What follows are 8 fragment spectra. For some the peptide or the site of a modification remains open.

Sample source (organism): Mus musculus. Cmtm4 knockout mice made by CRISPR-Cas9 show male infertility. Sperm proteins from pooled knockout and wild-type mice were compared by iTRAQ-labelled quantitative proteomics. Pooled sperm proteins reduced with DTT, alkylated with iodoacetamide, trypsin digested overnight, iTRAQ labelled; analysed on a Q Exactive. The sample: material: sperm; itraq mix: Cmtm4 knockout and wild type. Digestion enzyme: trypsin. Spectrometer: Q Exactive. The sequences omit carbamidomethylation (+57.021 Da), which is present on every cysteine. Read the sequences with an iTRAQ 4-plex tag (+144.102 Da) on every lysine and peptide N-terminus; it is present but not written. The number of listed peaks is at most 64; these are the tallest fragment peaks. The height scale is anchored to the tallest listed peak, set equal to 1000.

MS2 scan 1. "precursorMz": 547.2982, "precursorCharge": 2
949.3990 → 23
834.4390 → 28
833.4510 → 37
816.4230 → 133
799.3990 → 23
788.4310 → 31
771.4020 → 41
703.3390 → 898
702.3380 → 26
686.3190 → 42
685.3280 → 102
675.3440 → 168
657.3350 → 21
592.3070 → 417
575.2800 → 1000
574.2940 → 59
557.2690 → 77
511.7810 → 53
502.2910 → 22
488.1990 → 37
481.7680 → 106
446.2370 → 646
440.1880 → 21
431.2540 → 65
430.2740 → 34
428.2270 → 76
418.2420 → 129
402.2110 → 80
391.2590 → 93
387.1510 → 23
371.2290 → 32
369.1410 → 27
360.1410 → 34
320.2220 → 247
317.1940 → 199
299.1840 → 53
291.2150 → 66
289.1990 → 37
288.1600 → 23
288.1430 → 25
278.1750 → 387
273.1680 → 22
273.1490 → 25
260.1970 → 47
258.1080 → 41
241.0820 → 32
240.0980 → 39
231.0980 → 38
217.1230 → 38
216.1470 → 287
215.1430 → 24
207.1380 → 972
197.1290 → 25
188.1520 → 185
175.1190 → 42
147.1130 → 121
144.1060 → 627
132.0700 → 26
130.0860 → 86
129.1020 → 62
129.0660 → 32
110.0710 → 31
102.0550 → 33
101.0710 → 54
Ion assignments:
291.22	y1
216.15	b1
317.19	b2
446.24	b3
575.28	b4
299.18	b2-H2O
428.23	b3-H2O
557.27	b4-H2O
188.15	a1
289.20	a2
418.24	a3
360.14	int TEE
102.06	imm. E
Candidates, best first: {"ATEEDIK": "doubtful"}

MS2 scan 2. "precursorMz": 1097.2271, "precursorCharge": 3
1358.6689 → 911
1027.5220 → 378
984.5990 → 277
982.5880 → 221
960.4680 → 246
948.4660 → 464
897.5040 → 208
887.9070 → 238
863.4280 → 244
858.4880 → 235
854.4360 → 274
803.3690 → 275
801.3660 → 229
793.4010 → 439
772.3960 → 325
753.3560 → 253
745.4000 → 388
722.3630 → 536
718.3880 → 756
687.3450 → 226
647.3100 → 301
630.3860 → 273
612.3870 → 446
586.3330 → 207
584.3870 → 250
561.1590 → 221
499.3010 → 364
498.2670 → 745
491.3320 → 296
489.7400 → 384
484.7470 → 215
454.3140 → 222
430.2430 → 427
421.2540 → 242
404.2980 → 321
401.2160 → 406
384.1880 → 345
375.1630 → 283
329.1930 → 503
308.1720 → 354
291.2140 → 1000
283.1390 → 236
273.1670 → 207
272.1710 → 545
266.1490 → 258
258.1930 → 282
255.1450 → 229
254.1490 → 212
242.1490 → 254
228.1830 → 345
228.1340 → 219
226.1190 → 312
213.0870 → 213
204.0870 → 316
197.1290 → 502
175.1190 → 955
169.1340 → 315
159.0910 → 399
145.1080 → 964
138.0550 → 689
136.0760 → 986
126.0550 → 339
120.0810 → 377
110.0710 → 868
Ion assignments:
175.12	y1
401.22	y3
718.39	y6
1027.52	y9
1358.67	y12
308.17	b1
421.25	b2
722.36	b4
793.40	b5
384.19	y3-NH3
499.30	int PEK
612.39	int PEKI
120.08	imm. F
136.08	imm. Y
159.09	imm. W
145.11	whole tag
Candidates, best first: {"YLWDASVEPDPEKIPSFPPDLGFPER": "fairly confident"}
Theoretical neutral mass: 3288.6587 Da; Intensity explained: 36%; Protein: NADH dehydrogenase [ubiquinone] 1 beta subcomplex subunit 7 (Ndufb7, Q9CR61); Taxon: Mus musculus

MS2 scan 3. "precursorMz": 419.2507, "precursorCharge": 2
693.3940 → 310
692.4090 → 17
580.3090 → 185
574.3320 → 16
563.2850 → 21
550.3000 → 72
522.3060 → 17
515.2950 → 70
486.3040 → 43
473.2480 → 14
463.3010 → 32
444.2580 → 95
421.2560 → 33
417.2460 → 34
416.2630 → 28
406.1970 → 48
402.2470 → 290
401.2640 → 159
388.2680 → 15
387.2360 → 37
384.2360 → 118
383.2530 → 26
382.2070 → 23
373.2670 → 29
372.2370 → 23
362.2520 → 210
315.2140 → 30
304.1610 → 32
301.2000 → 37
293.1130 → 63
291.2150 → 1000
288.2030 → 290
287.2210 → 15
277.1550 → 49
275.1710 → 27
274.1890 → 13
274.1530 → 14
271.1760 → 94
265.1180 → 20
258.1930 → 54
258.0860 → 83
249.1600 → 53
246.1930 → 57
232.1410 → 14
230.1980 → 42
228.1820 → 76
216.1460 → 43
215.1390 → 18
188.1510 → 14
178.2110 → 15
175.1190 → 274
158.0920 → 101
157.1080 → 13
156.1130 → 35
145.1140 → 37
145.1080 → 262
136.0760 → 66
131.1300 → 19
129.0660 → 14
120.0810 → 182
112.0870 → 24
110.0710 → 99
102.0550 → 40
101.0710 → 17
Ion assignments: nothing assigned
Candidates, best first: unknown

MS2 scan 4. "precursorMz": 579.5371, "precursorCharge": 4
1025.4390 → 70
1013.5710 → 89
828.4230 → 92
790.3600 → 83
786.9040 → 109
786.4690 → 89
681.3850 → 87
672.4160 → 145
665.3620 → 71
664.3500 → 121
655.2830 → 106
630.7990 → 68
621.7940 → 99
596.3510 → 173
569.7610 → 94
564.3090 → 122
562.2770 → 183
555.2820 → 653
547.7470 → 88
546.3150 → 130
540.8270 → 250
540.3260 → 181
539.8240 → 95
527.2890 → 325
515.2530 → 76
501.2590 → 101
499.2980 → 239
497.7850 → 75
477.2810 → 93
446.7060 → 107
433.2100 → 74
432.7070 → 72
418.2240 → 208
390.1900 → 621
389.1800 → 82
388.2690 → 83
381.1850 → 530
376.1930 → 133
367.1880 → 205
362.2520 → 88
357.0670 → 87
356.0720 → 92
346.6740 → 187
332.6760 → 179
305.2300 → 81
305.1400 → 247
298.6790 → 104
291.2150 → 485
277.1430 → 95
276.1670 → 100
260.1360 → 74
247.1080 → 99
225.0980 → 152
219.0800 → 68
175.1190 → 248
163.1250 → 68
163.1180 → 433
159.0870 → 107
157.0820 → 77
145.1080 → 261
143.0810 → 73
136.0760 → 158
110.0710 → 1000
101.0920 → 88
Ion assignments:
175.12	y1
499.30	y4
596.35	y5
298.68	y5(2+)
305.14	b1
515.25	b6(2+)
630.80	b9(2+)
621.79	b9-H2O(2+)
277.14	a1
110.07	imm. H
145.11	whole tag
Candidates, best first: {"CKEEGHSGSIDSGSPPVQR": "fairly confident"}
Theoretical neutral mass: 2314.1215 Da; Intensity explained: 24%; Protein: Adam6 protein (Adam6a, Q32NZ3); Taxon: Mus musculus

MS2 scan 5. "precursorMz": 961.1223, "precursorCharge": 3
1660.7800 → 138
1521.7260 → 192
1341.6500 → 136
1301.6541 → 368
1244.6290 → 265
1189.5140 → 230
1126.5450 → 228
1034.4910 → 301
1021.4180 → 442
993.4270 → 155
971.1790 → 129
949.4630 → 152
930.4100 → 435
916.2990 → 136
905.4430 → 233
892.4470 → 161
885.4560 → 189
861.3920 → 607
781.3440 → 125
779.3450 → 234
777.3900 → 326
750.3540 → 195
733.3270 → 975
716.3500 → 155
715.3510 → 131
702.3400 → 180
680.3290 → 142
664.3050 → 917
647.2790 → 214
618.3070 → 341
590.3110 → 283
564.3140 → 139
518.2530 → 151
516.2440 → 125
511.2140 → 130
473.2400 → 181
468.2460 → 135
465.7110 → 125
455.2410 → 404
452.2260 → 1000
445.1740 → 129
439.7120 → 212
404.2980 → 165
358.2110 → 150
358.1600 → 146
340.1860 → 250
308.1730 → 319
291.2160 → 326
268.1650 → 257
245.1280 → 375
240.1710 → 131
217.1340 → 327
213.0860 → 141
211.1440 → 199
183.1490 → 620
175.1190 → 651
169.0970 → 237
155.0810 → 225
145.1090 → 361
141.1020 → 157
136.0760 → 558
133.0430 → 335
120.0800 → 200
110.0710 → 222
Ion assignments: nothing assigned
Candidates, best first: no reliable match

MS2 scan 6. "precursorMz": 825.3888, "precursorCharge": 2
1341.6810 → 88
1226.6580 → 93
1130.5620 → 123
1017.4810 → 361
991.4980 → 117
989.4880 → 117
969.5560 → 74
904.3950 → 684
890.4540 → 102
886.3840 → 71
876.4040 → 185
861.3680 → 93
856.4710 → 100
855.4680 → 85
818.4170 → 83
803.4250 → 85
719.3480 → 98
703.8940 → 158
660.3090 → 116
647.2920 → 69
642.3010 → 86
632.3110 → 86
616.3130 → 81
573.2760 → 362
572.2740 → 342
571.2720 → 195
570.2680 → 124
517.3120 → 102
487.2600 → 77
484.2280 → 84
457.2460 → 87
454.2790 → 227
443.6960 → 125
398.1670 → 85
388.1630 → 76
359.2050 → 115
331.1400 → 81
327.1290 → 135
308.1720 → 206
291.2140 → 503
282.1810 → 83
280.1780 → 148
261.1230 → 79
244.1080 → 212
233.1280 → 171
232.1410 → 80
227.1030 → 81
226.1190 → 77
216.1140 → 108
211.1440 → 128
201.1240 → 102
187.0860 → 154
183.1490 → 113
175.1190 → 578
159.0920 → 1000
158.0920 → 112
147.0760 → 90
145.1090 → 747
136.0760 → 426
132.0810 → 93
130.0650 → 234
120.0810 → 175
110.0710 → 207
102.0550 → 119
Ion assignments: nothing assigned
Candidates, best first: unknown

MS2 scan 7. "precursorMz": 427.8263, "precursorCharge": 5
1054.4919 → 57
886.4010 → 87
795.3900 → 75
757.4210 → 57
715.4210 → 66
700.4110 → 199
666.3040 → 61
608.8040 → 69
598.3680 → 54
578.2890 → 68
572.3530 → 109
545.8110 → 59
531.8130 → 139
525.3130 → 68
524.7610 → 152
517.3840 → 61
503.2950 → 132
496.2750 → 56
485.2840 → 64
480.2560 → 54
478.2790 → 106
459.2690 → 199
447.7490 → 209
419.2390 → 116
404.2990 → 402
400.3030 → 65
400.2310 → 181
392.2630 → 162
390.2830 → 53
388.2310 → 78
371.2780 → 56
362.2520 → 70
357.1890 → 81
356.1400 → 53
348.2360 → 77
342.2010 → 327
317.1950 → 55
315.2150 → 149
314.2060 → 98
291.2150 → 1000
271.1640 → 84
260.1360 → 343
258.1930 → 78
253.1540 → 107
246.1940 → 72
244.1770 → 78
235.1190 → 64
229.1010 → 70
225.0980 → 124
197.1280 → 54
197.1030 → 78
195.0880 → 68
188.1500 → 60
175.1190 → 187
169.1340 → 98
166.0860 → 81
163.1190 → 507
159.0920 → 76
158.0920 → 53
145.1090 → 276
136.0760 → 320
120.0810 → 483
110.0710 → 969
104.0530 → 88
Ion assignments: nothing assigned
Candidates, best first: no reliable match

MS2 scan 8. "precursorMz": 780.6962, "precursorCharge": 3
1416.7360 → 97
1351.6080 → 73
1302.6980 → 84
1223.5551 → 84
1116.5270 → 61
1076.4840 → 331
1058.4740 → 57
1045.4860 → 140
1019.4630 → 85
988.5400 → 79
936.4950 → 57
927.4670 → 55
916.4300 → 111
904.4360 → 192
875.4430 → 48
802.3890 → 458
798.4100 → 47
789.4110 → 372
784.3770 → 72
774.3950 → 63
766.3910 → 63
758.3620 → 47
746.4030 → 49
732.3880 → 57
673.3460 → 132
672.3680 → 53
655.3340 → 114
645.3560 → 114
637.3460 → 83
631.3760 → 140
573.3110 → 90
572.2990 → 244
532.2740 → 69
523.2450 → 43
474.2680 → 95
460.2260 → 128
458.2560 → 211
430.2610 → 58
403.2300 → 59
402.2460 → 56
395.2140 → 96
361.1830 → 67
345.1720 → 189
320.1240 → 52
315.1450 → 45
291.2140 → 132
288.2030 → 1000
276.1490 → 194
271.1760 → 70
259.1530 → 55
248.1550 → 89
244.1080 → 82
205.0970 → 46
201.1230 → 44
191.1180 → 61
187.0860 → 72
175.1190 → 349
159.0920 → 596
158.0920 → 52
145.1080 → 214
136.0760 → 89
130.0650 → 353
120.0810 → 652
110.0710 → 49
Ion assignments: nothing assigned
Candidates, best first: unknown